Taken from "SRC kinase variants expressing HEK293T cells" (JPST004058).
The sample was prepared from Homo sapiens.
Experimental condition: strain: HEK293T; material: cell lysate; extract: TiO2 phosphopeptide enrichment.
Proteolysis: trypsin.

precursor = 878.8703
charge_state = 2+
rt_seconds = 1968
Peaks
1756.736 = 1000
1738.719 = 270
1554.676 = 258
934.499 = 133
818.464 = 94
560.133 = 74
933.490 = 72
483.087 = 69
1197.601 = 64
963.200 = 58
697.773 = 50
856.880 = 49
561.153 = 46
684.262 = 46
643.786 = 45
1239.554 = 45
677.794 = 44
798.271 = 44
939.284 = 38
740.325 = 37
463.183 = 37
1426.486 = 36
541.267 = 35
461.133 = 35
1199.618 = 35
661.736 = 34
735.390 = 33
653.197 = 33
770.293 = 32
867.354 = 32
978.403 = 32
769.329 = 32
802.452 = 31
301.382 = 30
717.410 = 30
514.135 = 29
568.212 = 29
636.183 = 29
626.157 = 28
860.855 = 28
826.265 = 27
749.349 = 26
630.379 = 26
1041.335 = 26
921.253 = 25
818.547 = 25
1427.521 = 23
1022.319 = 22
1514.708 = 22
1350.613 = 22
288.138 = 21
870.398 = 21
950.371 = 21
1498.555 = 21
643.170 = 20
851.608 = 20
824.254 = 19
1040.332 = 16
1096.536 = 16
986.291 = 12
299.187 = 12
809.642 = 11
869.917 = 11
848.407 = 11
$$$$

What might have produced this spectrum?
SDGGY(ph)TYDTSDLAAIK
Estimated confidence: very strong, 99%

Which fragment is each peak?
ion	m/z
b5	560.133
y6	630.379
b6-H2O	643.170
y7	717.410
y13-H2O^2	740.325
y14-NH3^2	769.329
y8	818.464
b7	824.254
b8-H2O	921.253
y9	933.490
b8	939.284
b9-H2O	1022.319
b9	1040.332
y10	1096.536
y11	1197.601
b13	1426.486
y14	1554.676
parent	1756.736

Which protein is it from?
Arginine--tRNA ligase, cytoplasmic (RARS1, P54136), residues 378 to 393.

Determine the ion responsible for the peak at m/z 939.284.
m/z 939.284 is identified as b8, representing the first 8 residues (SDGGYTYD), charge 1+.

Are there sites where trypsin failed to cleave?
It has none.